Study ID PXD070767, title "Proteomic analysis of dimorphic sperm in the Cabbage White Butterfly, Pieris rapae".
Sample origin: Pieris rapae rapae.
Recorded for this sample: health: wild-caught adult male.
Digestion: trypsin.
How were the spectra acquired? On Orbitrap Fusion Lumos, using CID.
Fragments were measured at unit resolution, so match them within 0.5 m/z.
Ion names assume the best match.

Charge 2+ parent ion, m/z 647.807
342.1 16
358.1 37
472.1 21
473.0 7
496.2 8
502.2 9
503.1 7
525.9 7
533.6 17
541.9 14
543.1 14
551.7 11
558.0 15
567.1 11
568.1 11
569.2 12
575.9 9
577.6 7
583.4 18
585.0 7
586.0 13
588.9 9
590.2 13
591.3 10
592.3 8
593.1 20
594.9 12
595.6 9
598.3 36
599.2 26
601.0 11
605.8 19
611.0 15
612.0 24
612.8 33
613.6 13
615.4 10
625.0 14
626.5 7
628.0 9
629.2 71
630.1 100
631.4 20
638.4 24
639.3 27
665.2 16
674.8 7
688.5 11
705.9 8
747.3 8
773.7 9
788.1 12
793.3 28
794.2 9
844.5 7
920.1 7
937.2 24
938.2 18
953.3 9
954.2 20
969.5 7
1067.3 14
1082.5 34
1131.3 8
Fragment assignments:
mz,ion
358.1,y3
472.1,y4
543.1,y5
630.1,y6
793.3,y7
953.3,y8
1082.5,y9
598.3,y10^2+
342.1,b3
502.2,b4
665.2,b5
937.2,b8
920.1,b8-NH3
1131.3,b10-NH3
473.0,y4 M+1
794.2,y7 M+1
938.2,b8 M+1
Leading candidate: VLEC(cam)YSANPNK
Reliability: secure
Alternatives: none
Modifications: carbamidomethylation on C4
Chemical formula: C55H87N15O19S
Theoretical neutral mass: 1293.6023 Da
Cleavages seen: 8 of 10
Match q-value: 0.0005
Protein: MICOS complex subunit MIC19 (PIBRA_LOCUS1765, A0A9P0X3K5)
Order not shown by the fragments: P9-K11